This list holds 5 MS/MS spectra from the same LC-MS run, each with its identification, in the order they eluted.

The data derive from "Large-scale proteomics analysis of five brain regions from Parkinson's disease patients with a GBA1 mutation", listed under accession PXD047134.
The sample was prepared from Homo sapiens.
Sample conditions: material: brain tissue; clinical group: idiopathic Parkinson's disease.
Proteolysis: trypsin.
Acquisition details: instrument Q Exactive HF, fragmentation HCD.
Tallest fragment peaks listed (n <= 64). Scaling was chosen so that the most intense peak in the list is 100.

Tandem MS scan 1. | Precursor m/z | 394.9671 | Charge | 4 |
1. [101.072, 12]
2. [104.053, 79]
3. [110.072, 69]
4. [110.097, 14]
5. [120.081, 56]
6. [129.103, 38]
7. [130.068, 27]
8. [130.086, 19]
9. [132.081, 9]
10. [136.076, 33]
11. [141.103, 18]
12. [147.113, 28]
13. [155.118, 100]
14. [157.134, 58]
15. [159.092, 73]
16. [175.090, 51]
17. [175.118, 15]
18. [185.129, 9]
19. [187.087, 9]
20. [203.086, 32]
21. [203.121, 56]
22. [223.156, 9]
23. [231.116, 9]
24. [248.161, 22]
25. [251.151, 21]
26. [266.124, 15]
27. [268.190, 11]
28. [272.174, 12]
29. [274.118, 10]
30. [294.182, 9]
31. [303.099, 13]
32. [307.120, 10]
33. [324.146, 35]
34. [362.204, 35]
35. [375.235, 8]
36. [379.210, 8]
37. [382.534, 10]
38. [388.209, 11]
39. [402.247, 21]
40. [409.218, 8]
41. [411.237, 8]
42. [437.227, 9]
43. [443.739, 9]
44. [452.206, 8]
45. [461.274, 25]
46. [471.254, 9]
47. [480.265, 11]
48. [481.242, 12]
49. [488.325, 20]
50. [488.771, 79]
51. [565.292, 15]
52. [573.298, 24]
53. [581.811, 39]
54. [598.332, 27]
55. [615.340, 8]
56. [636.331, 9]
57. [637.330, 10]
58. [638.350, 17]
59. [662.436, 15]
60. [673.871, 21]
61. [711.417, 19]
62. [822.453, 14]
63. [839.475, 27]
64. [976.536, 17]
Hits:
1) VMALWHQLHVNTK (99%)
Molecular formula: C72H113N21O17S
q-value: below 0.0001
Fragment matches:
1. [101.072, 12] [imm. Q]
2. [104.053, 79] [imm. M]
3. [110.072, 69] [imm. H]
4. [110.097, 14] [?]
5. [120.081, 56] [?]
6. [129.103, 38] [y1-18]
7. [130.068, 27] [?]
8. [130.086, 19] [y1-17]
9. [132.081, 9] [?]
10. [136.076, 33] [?]
11. [141.103, 18] [?]
12. [147.113, 28] [y1]
13. [155.118, 100] [?]
14. [157.134, 58] [int. AL-28]
15. [159.092, 73] [imm. W]
16. [175.090, 51] [int. MA-28]
17. [175.118, 15] [?]
18. [185.129, 9] [int. AL]
19. [187.087, 9] [?]
20. [203.086, 32] [int. MA]
21. [203.121, 56] [a2]
22. [223.156, 9] [int. LH-28]
23. [231.116, 9] [b2]
24. [248.161, 22] [y2]
25. [251.151, 21] [int. LH]
26. [266.124, 15] [int. HQ]
27. [268.190, 11] [?]
28. [272.174, 12] [?]
29. [274.118, 10] [?]
30. [294.182, 9] [?]
31. [303.099, 13] [?]
32. [307.120, 10] [?]
33. [324.146, 35] [int. WH]
34. [362.204, 35] [y3]
35. [375.235, 8] [?]
36. [379.210, 8] [int. HQL]
37. [382.534, 10] [?]
38. [388.209, 11] [y9(3+)]
39. [402.247, 21] [?]
40. [409.218, 8] [?]
41. [411.237, 8] [y7-18(2+)]
42. [437.227, 9] [int. LWH]
43. [443.739, 9] [?]
44. [452.206, 8] [int. WHQ]
45. [461.274, 25] [y4]
46. [471.254, 9] [?]
47. [480.265, 11] [?]
48. [481.242, 12] [?]
49. [488.325, 20] [?]
50. [488.771, 79] [y8(2+)]
51. [565.292, 15] [int. LWHQ]
52. [573.298, 24] [y9-17(2+)]
53. [581.811, 39] [y9(2+)]
54. [598.332, 27] [y5]
55. [615.340, 8] [?]
56. [636.331, 9] [?]
57. [637.330, 10] [?]
58. [638.350, 17] [y10(2+)]
59. [662.436, 15] [?]
60. [673.871, 21] [y11(2+)]
61. [711.417, 19] [y6]
62. [822.453, 14] [y7-17]
63. [839.475, 27] [y7]
64. [976.536, 17] [y8]

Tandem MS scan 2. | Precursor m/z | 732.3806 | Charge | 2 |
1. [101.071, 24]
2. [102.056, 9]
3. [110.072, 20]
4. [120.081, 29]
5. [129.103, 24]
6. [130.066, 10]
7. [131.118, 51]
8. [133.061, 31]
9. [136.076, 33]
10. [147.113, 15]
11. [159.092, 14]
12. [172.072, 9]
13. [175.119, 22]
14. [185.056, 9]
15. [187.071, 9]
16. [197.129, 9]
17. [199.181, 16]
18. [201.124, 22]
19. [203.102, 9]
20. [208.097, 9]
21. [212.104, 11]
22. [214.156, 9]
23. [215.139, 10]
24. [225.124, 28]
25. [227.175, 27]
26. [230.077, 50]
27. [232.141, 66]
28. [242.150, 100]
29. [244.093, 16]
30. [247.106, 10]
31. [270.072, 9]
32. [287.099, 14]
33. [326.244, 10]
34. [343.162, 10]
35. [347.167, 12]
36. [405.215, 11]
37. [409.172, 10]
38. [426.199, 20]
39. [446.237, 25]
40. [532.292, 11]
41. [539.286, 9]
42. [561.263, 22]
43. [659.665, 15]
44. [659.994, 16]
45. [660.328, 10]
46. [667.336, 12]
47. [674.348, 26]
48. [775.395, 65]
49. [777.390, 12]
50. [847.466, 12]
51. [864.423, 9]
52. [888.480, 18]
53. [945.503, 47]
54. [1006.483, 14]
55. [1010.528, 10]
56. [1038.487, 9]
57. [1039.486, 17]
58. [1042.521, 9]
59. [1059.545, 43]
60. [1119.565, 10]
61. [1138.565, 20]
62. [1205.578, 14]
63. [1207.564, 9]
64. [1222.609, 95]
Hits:
1) IQYNGLTLDVDGR (99%)
Molecular formula: C63H102N18O22
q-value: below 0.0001
Fragment matches:
1. [101.071, 24] [imm. Q]
2. [102.056, 9] [?]
3. [110.072, 20] [?]
4. [120.081, 29] [?]
5. [129.103, 24] [?]
6. [130.066, 10] [?]
7. [131.118, 51] [?]
8. [133.061, 31] [?]
9. [136.076, 33] [imm. Y]
10. [147.113, 15] [?]
11. [159.092, 14] [?]
12. [172.072, 9] [int. NG]
13. [175.119, 22] [y1]
14. [185.056, 9] [?]
15. [187.071, 9] [?]
16. [197.129, 9] [int. LT-18]
17. [199.181, 16] [?]
18. [201.124, 22] [?]
19. [203.102, 9] [?]
20. [208.097, 9] [?]
21. [212.104, 11] [?]
22. [214.156, 9] [a2]
23. [215.139, 10] [int. LT]
24. [225.124, 28] [b2-17]
25. [227.175, 27] [?]
26. [230.077, 50] [?]
27. [232.141, 66] [y2]
28. [242.150, 100] [b2]
29. [244.093, 16] [?]
30. [247.106, 10] [?]
31. [270.072, 9] [?]
32. [287.099, 14] [?]
33. [326.244, 10] [?]
34. [343.162, 10] [?]
35. [347.167, 12] [y3]
36. [405.215, 11] [b3]
37. [409.172, 10] [?]
38. [426.199, 20] [?]
39. [446.237, 25] [y4]
40. [532.292, 11] [?]
41. [539.286, 9] [?]
42. [561.263, 22] [y5]
43. [659.665, 15] [?]
44. [659.994, 16] [?]
45. [660.328, 10] [?]
46. [667.336, 12] [?]
47. [674.348, 26] [y6]
48. [775.395, 65] [y7]
49. [777.390, 12] [?]
50. [847.466, 12] [?]
51. [864.423, 9] [?]
52. [888.480, 18] [y8]
53. [945.503, 47] [y9]
54. [1006.483, 14] [?]
55. [1010.528, 10] [?]
56. [1038.487, 9] [?]
57. [1039.486, 17] [?]
58. [1042.521, 9] [y10-17]
59. [1059.545, 43] [y10]
60. [1119.565, 10] [?]
61. [1138.565, 20] [?]
62. [1205.578, 14] [y11-17]
63. [1207.564, 9] [?]
64. [1222.609, 95] [y11]
Looks chimeric with: LLVVSSSPYLGDGR, 2+, precursor 731.90. Ions: b2 227.18, b3 326.24, y7 777.39, y8 864.42, y10 1038.49

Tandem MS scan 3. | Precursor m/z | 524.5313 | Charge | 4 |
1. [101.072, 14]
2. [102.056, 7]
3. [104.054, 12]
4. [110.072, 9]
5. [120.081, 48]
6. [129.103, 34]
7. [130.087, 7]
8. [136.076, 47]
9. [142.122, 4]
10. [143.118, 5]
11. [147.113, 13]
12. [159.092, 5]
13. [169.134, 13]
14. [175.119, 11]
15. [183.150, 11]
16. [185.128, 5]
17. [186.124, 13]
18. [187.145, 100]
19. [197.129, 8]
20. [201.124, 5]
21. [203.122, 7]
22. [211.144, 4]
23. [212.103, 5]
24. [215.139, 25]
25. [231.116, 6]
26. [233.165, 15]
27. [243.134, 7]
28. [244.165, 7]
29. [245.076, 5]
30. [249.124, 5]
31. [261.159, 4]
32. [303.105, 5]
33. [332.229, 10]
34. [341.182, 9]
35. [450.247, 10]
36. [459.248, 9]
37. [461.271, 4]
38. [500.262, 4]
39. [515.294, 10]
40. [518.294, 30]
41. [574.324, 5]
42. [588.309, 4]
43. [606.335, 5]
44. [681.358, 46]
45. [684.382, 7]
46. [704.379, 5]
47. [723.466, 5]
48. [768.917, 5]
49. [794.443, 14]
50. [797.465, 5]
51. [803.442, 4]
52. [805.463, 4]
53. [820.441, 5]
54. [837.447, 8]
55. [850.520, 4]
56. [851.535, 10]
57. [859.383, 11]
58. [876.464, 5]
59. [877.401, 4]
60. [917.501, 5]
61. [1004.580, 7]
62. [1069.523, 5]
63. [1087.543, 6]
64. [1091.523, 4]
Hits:
1) TIEDEDLKFPLIYGEGKK (99%)
Molecular formula: C96H151N21O31
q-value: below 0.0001
Fragment matches:
1. [101.072, 14] [?]
2. [102.056, 7] [imm. E]
3. [104.054, 12] [?]
4. [110.072, 9] [?]
5. [120.081, 48] [imm. F]
6. [129.103, 34] [y1-18]
7. [130.087, 7] [y1-17]
8. [136.076, 47] [imm. Y]
9. [142.122, 4] [?]
10. [143.118, 5] [?]
11. [147.113, 13] [y1]
12. [159.092, 5] [?]
13. [169.134, 13] [?]
14. [175.119, 11] [?]
15. [183.150, 11] [int. PL-28]
16. [185.128, 5] [?]
17. [186.124, 13] [int. GK]
18. [187.145, 100] [a2]
19. [197.129, 8] [b2-18]
20. [201.124, 5] [?]
21. [203.122, 7] [?]
22. [211.144, 4] [int. PL]
23. [212.103, 5] [?]
24. [215.139, 25] [b2]
25. [231.116, 6] [?]
26. [233.165, 15] [?]
27. [243.134, 7] [int. IE]
28. [244.165, 7] [?]
29. [245.076, 5] [int. ED]
30. [249.124, 5] [?]
31. [261.159, 4] [?]
32. [303.105, 5] [?]
33. [332.229, 10] [y3]
34. [341.182, 9] [y6(2+)]
35. [450.247, 10] [?]
36. [459.248, 9] [?]
37. [461.271, 4] [y4]
38. [500.262, 4] [?]
39. [515.294, 10] [?]
40. [518.294, 30] [y5]
41. [574.324, 5] [?]
42. [588.309, 4] [?]
43. [606.335, 5] [?]
44. [681.358, 46] [y6]
45. [684.382, 7] [?]
46. [704.379, 5] [?]
47. [723.466, 5] [?]
48. [768.917, 5] [?]
49. [794.443, 14] [y7]
50. [797.465, 5] [?]
51. [803.442, 4] [?]
52. [805.463, 4] [?]
53. [820.441, 5] [?]
54. [837.447, 8] [?]
55. [850.520, 4] [?]
56. [851.535, 10] [?]
57. [859.383, 11] [?]
58. [876.464, 5] [y15(2+)]
59. [877.401, 4] [?]
60. [917.501, 5] [?]
61. [1004.580, 7] [y9]
62. [1069.523, 5] [?]
63. [1087.543, 6] [?]
64. [1091.523, 4] [b9]

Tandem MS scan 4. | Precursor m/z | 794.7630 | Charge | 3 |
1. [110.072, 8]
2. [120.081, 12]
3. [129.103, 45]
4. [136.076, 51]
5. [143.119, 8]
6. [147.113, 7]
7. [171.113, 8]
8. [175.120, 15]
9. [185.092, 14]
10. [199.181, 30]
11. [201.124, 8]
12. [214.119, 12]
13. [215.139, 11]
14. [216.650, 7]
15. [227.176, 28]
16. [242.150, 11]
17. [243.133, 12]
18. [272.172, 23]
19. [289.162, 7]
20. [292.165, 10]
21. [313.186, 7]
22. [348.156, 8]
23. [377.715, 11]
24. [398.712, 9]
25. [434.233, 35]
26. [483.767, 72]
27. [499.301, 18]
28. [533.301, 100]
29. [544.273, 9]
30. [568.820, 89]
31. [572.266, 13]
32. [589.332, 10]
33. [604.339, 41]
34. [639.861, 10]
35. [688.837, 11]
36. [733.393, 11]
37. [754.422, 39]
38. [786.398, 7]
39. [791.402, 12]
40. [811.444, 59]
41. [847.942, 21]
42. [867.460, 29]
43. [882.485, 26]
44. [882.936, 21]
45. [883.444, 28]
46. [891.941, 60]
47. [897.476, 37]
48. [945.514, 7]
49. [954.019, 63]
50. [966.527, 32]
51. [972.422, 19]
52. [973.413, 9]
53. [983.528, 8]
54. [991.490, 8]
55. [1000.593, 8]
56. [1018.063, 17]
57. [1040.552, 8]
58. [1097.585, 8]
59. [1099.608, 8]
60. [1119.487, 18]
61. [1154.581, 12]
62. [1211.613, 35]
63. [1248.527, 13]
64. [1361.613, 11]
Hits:
1) (+42.01)-AAYKLVLIRHGESAWNLENR (90%)
Molecular formula: C107H168N32O30
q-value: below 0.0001
Fragment matches:
1. [110.072, 8] [imm. H]
2. [120.081, 12] [?]
3. [129.103, 45] [?]
4. [136.076, 51] [imm. Y]
5. [143.119, 8] [?]
6. [147.113, 7] [?]
7. [171.113, 8] [?]
8. [175.120, 15] [y1]
9. [185.092, 14] [b2]
10. [199.181, 30] [?]
11. [201.124, 8] [?]
12. [214.119, 12] [?]
13. [215.139, 11] [?]
14. [216.650, 7] [?]
15. [227.176, 28] [?]
16. [242.150, 11] [?]
17. [243.133, 12] [?]
18. [272.172, 23] [?]
19. [289.162, 7] [y2]
20. [292.165, 10] [?]
21. [313.186, 7] [?]
22. [348.156, 8] [b3]
23. [377.715, 11] [?]
24. [398.712, 9] [?]
25. [434.233, 35] [?]
26. [483.767, 72] [?]
27. [499.301, 18] [?]
28. [533.301, 100] [?]
29. [544.273, 9] [?]
30. [568.820, 89] [?]
31. [572.266, 13] [?]
32. [589.332, 10] [b5]
33. [604.339, 41] [?]
34. [639.861, 10] [?]
35. [688.837, 11] [?]
36. [733.393, 11] [?]
37. [754.422, 39] [?]
38. [786.398, 7] [?]
39. [791.402, 12] [y13(2+)]
40. [811.444, 59] [?]
41. [847.942, 21] [y14(2+)]
42. [867.460, 29] [?]
43. [882.485, 26] [?]
44. [882.936, 21] [?]
45. [883.444, 28] [?]
46. [891.941, 60] [?]
47. [897.476, 37] [y15(2+)]
48. [945.514, 7] [y16-17(2+)]
49. [954.019, 63] [y16(2+)]
50. [966.527, 32] [?]
51. [972.422, 19] [?]
52. [973.413, 9] [?]
53. [983.528, 8] [?]
54. [991.490, 8] [?]
55. [1000.593, 8] [?]
56. [1018.063, 17] [y17(2+)]
57. [1040.552, 8] [?]
58. [1097.585, 8] [?]
59. [1099.608, 8] [y18(2+)]
60. [1119.487, 18] [?]
61. [1154.581, 12] [?]
62. [1211.613, 35] [?]
63. [1248.527, 13] [?]
64. [1361.613, 11] [?]
Looks chimeric with: LLLEFTDTSYEEK, 2+, precursor 794.39. Ions: y1 147.11, b2 227.18, y8 972.42, y9 1119.49, y10 1248.53, y11 1361.61

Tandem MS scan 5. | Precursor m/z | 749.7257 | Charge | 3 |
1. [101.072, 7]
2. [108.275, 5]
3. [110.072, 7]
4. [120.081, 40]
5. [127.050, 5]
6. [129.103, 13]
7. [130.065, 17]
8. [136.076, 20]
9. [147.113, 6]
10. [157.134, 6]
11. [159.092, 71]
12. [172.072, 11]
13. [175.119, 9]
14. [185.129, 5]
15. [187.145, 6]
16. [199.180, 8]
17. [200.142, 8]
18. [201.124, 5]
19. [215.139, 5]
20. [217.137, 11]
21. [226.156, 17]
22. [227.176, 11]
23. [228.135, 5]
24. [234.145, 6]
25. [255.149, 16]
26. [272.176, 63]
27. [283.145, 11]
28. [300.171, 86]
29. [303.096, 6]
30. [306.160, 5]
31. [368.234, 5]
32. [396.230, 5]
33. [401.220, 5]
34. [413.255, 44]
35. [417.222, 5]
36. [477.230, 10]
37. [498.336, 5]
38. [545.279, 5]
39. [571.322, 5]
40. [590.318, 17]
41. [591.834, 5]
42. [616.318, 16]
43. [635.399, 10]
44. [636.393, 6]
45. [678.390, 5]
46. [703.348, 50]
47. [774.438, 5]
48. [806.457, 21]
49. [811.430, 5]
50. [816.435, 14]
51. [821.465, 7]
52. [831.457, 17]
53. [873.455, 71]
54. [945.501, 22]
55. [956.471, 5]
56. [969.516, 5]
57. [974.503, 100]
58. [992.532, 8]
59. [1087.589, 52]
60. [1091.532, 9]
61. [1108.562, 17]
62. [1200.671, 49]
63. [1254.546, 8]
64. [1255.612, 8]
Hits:
1) GNPKPALQWFYNGAILNESK (95%)
Molecular formula: C104H155N27O29
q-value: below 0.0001
Fragment matches:
1. [101.072, 7] [imm. Q]
2. [108.275, 5] [?]
3. [110.072, 7] [?]
4. [120.081, 40] [imm. F]
5. [127.050, 5] [?]
6. [129.103, 13] [y1-18]
7. [130.065, 17] [?]
8. [136.076, 20] [imm. Y]
9. [147.113, 6] [y1]
10. [157.134, 6] [?]
11. [159.092, 71] [imm. W]
12. [172.072, 11] [b2]
13. [175.119, 9] [?]
14. [185.129, 5] [?]
15. [187.145, 6] [?]
16. [199.180, 8] [?]
17. [200.142, 8] [?]
18. [201.124, 5] [?]
19. [215.139, 5] [?]
20. [217.137, 11] [?]
21. [226.156, 17] [?]
22. [227.176, 11] [?]
23. [228.135, 5] [?]
24. [234.145, 6] [y2]
25. [255.149, 16] [?]
26. [272.176, 63] [?]
27. [283.145, 11] [?]
28. [300.171, 86] [?]
29. [303.096, 6] [?]
30. [306.160, 5] [?]
31. [368.234, 5] [?]
32. [396.230, 5] [?]
33. [401.220, 5] [?]
34. [413.255, 44] [?]
35. [417.222, 5] [?]
36. [477.230, 10] [y4]
37. [498.336, 5] [?]
38. [545.279, 5] [?]
39. [571.322, 5] [?]
40. [590.318, 17] [y5]
41. [591.834, 5] [?]
42. [616.318, 16] [?]
43. [635.399, 10] [?]
44. [636.393, 6] [?]
45. [678.390, 5] [b7]
46. [703.348, 50] [?]
47. [774.438, 5] [y7]
48. [806.457, 21] [b8]
49. [811.430, 5] [?]
50. [816.435, 14] [?]
51. [821.465, 7] [?]
52. [831.457, 17] [y8]
53. [873.455, 71] [?]
54. [945.501, 22] [y9]
55. [956.471, 5] [?]
56. [969.516, 5] [?]
57. [974.503, 100] [?]
58. [992.532, 8] [b9]
59. [1087.589, 52] [?]
60. [1091.532, 9] [y10-17]
61. [1108.562, 17] [y10]
62. [1200.671, 49] [?]
63. [1254.546, 8] [?]
64. [1255.612, 8] [?]
Looks chimeric with: WLLLTGISAQQNR, 2+, precursor 750.42. Ions: y1 175.12, b2 300.17, b3 413.26, y3 417.22, y4 545.28, y5 616.32, y6 703.35, y7 816.44, y8 873.46, y9 974.50, y10 1087.59, y11 1200.67